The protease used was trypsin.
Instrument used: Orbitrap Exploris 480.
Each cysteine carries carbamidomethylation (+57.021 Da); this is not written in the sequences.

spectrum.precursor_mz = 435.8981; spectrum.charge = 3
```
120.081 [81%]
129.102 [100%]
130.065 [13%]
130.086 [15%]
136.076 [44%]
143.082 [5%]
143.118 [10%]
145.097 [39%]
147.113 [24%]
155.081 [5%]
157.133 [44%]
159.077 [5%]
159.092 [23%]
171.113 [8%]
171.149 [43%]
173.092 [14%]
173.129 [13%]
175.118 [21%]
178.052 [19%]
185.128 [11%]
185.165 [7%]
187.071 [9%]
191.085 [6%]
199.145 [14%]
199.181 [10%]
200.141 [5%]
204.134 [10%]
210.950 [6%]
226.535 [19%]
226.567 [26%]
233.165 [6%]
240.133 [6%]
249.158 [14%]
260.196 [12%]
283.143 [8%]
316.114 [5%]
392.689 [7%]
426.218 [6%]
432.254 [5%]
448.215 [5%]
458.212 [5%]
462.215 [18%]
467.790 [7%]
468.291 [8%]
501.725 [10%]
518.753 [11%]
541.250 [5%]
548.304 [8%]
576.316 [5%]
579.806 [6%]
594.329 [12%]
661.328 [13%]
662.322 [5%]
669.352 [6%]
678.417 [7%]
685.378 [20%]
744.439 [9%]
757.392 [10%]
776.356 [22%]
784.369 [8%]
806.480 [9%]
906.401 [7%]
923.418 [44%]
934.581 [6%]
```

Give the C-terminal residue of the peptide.
Residue: lysine (K).

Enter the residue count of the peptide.
11 amino acid residues.

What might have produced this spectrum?
1. VVAIFDNDREK, 0.99

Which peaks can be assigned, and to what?
147.113 [y1] | 432.254 [y3] | 661.328 [y5] | 776.356 [y6] | 923.418 [y7] | 462.215 [y7^2] | 518.753 [y8^2] | 199.145 [b2] | 129.102 [y1-H2O] | 130.086 [y1-NH3] | 906.401 [y7-NH3] | 171.149 [a2] | 120.081 [imm F]

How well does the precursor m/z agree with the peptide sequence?
With a calculated m/z of 435.8981, the error comes to 0.0 ppm.